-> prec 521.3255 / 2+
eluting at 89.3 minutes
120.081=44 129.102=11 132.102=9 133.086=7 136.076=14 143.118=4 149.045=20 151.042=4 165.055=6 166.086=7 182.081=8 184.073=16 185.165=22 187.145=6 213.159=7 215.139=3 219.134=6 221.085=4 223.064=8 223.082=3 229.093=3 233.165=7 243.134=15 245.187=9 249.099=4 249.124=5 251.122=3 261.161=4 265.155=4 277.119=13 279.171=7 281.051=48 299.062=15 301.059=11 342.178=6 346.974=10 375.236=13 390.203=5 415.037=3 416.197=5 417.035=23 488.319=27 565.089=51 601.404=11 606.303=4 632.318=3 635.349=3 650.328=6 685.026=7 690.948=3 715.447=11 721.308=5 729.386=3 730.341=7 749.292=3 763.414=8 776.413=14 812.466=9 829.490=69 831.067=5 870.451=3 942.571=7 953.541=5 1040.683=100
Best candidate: VLNNLISRI
Probability correct: 99%
Error: +2.1 ppm
Explained intensity: 24%
From protein: Serine-protein kinase ATM (ATM, Q13315)
Location: 2540-2548
Taxon: Homo sapiens
Precursor neutral mass: 1040.636 Da
Order not shown by the fragments: S7-R8
Peak labels: 829.490 -> y(7) | 488.319 -> y(4) | 185.165 -> a(2) | 375.236 -> y(3) | 715.447 -> y(6) | 601.404 -> y(5) | 812.466 -> y(7)-17 | 132.102 -> y(1) | 942.571 -> y(8) | 213.159 -> b(2) | 342.178 -> int(LNN)

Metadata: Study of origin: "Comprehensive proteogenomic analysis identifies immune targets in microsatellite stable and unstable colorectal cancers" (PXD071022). Organism: Homo sapiens. Experimental condition: material: primary tumor tissue (colon); clinical group: colorectal adenocarcinoma; extract: HLA class I peptides (W6/32 immunoprecipitation). Enzyme field: none; sample not digested. Mass spectrometer: Orbitrap Ascend.